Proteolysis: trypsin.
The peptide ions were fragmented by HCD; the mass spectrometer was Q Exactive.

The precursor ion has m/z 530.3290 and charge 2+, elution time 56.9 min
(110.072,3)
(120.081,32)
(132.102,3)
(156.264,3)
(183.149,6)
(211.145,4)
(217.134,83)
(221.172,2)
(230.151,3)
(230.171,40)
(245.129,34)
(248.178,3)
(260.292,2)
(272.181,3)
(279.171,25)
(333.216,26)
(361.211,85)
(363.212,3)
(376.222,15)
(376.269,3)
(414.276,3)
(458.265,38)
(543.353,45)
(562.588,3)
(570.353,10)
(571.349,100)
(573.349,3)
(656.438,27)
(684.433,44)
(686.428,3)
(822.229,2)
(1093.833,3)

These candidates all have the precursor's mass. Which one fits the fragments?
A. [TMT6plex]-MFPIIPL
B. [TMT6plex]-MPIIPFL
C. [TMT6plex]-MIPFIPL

The peptide is [TMT6plex]-MPIIPFL (B). Ion types: b and y; matched: 2 for A, 7 for B and 3 for C.

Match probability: 99%
Explained peaks:
- imm. F, 120.081
- y1, 132.102
- int(PI-CO), 183.149
- int(PI), 211.145
- int(PF-CO), 217.134
- whole tag, 230.171
- int(PF), 245.129
- y2, 279.171
- a1, 333.216
- b1, 361.211
- y3, 376.222
- b2, 458.265
- a3, 543.353
- b3, 571.349
- a4, 656.438
- b4, 684.433